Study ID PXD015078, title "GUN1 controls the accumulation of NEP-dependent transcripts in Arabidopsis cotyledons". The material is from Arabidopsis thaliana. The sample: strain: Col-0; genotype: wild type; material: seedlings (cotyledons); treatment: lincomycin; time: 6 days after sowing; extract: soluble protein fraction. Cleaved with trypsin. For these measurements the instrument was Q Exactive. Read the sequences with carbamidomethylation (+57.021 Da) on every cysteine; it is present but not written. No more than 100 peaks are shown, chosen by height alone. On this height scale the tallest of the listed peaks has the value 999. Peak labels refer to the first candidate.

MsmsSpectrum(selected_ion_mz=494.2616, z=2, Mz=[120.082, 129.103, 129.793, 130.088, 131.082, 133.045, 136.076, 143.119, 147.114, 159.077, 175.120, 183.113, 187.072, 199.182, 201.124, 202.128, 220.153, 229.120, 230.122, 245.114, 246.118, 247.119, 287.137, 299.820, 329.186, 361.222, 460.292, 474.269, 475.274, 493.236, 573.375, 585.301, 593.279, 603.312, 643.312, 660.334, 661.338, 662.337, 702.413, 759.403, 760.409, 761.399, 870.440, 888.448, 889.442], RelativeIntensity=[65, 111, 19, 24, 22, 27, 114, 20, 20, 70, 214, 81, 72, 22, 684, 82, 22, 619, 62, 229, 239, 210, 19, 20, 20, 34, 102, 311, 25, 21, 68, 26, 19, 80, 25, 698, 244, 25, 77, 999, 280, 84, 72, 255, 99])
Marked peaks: y7+ at 759.403; y6+ at 660.334; a2+ at 201.124; b2+ at 229.120; y4+ at 474.269; y7+ isotope at 760.409; y8+ at 888.448; y6+ isotope at 661.338; y1+ at 175.120; a2+ isotope at 202.128; y5+ at 603.312; int(GE) at 187.072; y8-H2O+ at 870.440; int(GE-CO) at 159.077; b2+ isotope at 230.122; y5-H2O+ at 585.301; y4+ isotope at 475.274; y6-NH3+ at 643.312; y6+ 2nd isotope at 662.337; y2-NH3+ at 287.137
Top candidate: VEVGEGIER
Match confidence: 99%
Theoretical neutral mass: 986.5033 Da; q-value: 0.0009; Source protein: Elongation factor Ts, mitochondrial (EFTS, Q5XF75); Organism: Arabidopsis thaliana